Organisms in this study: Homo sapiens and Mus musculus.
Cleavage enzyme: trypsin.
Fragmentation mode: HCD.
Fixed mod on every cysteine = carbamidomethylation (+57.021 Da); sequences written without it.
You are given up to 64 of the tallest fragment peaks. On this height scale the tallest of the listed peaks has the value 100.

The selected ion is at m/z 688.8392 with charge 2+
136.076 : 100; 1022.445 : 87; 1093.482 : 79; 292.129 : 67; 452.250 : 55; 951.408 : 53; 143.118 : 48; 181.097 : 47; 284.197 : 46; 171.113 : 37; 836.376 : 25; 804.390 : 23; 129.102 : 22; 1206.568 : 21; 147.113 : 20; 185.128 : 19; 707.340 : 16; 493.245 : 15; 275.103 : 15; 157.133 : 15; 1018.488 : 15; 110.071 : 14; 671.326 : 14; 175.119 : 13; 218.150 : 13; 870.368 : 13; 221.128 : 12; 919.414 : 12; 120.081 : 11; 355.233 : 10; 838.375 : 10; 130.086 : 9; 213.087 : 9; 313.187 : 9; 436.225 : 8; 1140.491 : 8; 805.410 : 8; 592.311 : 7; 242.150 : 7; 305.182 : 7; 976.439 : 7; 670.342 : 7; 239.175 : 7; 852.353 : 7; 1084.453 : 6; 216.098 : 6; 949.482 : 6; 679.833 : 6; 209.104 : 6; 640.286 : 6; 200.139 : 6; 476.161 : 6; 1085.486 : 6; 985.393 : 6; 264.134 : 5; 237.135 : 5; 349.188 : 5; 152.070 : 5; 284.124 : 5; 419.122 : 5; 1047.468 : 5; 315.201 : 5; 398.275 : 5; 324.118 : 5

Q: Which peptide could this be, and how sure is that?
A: {"GILAADES[+27.9949]VGSMAK": "very likely, 90%"}

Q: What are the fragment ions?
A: y1-H2O = 129.102 | y1-NH3 = 130.086 | a2 = 143.118 | y1 = 147.113 | int(LA-CO) = 157.133 | b2 = 171.113 | int(LA) = 185.128 | y2-H2O = 200.139 | y2 = 218.150 | b3 = 284.197 | y3 = 349.188 | b4 = 355.233 | y4 = 436.225 | y5 = 493.245 | y6 = 592.311 | b7 = 670.342 | prec-H2O^2 = 679.833 | y7 = 707.340 | y8 = 836.376 | y9 = 951.408 | y10 = 1022.445 | y11 = 1093.482 | y12 = 1206.568

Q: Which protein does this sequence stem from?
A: Fructose-bisphosphate aldolase C (ALDOC, P09972, Homo sapiens), residues 29 to 42 (shared; other genes: 1).